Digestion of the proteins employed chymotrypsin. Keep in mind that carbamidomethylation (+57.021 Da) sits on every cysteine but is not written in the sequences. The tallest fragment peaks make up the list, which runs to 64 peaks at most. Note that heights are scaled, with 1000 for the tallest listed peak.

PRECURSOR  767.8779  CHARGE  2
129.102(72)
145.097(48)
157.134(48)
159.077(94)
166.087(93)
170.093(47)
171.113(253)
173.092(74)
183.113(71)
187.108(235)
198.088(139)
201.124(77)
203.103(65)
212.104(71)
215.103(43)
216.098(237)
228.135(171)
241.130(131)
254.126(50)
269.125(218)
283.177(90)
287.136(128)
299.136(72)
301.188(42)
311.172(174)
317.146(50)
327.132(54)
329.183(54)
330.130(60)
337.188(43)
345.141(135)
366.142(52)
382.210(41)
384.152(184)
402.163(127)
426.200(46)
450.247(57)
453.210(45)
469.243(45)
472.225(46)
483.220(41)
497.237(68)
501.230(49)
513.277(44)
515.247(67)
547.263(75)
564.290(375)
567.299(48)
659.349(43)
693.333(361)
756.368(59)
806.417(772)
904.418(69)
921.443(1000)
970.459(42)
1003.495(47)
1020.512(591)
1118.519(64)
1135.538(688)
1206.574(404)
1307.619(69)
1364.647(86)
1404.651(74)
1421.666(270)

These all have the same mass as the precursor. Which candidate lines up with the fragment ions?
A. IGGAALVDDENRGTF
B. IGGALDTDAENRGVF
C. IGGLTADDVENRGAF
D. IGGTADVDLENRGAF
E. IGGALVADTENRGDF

D, i.e. IGGTADVDLENRGAF.

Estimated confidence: 0.99
Fragment matches: {"166.087": "y1", "450.247": "y4", "564.290": "y5", "693.333": "y6", "806.417": "y7", "921.443": "y8", "1020.512": "y9", "1135.538": "y10", "1206.574": "y11", "1307.619": "y12", "1364.647": "y13", "1421.666": "y14", "171.113": "b2", "228.135": "b3", "329.183": "b4", "515.247": "b6", "547.263": "y5-NH3", "904.418": "y8-NH3", "1003.495": "y9-NH3", "1118.519": "y10-NH3", "1404.651": "y14-NH3", "311.172": "b4-H2O", "382.210": "b5-H2O", "497.237": "b6-H2O", "301.188": "a4", "145.097": "internal TA-CO", "159.077": "internal GT", "173.092": "internal TA", "187.108": "internal DV-CO", "198.088": "internal GGT-H2O", "215.103": "internal DV", "216.098": "internal GGT", "287.136": "internal GGTA", "330.130": "internal DVD", "345.141": "internal GTAD", "513.277": "internal LENR"}